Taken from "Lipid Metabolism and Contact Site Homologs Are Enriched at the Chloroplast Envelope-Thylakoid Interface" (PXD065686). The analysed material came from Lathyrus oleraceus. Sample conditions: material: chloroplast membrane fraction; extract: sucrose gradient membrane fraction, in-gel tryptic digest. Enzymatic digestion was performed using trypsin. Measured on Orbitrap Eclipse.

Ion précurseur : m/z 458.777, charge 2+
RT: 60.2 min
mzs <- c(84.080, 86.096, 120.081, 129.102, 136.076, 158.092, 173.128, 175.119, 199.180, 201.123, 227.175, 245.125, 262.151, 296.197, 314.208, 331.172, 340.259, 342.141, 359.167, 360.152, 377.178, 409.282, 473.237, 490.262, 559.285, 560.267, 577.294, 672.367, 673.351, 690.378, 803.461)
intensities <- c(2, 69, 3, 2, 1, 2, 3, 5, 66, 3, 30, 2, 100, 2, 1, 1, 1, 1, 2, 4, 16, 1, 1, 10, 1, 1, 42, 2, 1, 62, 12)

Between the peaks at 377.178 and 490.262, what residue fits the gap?
Observed 113.084, residue mass 113.084, matched to leucine or isoleucine (L/I).

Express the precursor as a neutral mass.
915.539 Da = 2 × (m/z − 1.00728).

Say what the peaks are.
y(1) +R: 175.119
y(2) +S: 262.151
y(3) +N[Deamidated]: 377.178
y(4) +L: 490.262
y(5) +S: 577.294
y(6) +I: 690.378
y(7) +L: 803.461
b(2) +IL: 227.175
b(3) +I: 340.259
y(1)-NH3: 158.092
y(2)-NH3: 245.125
y(3)-H2O: 359.167
y(3)-NH3: 360.152
y(4)-NH3: 473.237
y(5)-H2O: 559.285
y(5)-NH3: 560.267
y(6)-H2O: 672.367
y(6)-NH3: 673.351
b(4)-H2O: 409.282
a(2): 199.180
internal-IS-CO: 173.128
internal-IS: 201.123
internal-LIS-H2O: 296.197
internal-LIS: 314.208
L/I immonium: 86.096

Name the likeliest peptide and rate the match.
ILISLN[Deamidated]SR
ID confidence: confident, 99%

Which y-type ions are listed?
y1, y2, y3, y4, y5, y6 and y7.